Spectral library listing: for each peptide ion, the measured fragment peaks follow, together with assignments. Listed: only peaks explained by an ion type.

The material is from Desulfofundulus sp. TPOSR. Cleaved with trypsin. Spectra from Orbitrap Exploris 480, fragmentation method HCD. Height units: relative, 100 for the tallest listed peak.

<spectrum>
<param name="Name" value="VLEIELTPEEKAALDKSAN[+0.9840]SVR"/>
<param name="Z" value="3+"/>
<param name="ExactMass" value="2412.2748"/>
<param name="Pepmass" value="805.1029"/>
<mzs>175.12 185.17 213.16 215.14 243.14 342.20 356.15 361.22 372.18 455.29 476.25 485.26 584.33 634.32 691.37 734.39 734.72 762.41 772.08 772.42 799.42 808.42 858.95 877.45 915.50 971.00 980.01 990.53 1036.56 1061.56 1092.06 1101.08 1132.60 1260.70 1615.83</mzs>
<intensities>6 62 60 12 27 52 6 37 10 12 9 16 13 17 11 7 12 18 7 11 8 100 73 11 40 15 68 10 42 9 14 44 11 7 6</intensities>
<assignment>"y(1)+" "a(2)+" "b(2)+" "internal-LT" "internal-LE" "b(3)+" "internal-PEE" "y(3)+" "internal-EIE" "b(4)+" "y(4)+" "internal-LEIE" "b(5)+" "y(6)+" "y(19)+++" "y(20)+++" "y(20)+++ isotope" "y(7)+" "y(21)+++" "y(21)+++ isotope" "p-NH3+++" "y(15)++" "y(16)++" "y(8)+" "y(17)++" "y(18)-H2O++" "y(18)++" "y(9)+" "y(19)++" "y(10)+" "y(20)-H2O++" "y(20)++" "y(11)+" "y(12)+" "y(15)+"</assignment>
</spectrum>
How sure: secure